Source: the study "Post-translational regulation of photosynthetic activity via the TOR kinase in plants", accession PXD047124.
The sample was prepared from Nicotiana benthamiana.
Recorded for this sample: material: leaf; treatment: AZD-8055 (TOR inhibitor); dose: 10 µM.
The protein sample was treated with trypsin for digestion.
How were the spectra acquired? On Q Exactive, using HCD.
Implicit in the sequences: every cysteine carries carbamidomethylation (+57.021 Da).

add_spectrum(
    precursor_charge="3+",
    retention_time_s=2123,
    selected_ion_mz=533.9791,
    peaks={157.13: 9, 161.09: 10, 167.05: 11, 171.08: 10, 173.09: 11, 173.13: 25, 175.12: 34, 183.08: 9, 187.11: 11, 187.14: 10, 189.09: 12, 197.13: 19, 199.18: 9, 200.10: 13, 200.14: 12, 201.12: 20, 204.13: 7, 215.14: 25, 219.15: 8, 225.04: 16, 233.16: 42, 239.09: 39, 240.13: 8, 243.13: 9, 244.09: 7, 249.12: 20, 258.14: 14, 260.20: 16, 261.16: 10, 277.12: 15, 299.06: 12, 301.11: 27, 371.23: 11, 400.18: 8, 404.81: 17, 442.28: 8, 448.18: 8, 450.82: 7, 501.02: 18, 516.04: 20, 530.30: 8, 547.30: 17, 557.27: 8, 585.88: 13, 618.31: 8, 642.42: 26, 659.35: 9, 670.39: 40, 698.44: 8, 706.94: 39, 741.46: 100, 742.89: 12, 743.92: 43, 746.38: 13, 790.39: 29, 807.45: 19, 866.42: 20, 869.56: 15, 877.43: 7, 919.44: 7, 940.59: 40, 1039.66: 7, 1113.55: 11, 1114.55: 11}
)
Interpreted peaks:
* 175.12 = y1
* 741.46 = y7
* 371.23 = y7(2+)
* 869.56 = y8
* 940.59 = y9
* 1039.66 = y10
* 670.39 = y13(2+)
* 743.92 = y14(2+)
* 261.16 = b2
* 233.16 = a2
* 240.13 = internal GSI-H2O
* 258.14 = internal GSI
* 301.11 = internal GDQ
* 400.18 = internal GDQV
* 448.18 = internal FGDQ
Peptide matches:
#1 IFGDQVAKPGSIIVR, firm
Mods: none
Formula: C73H122N20O20
Precursor mass error: +0.7 ppm
Neutral mass: 1598.915 Da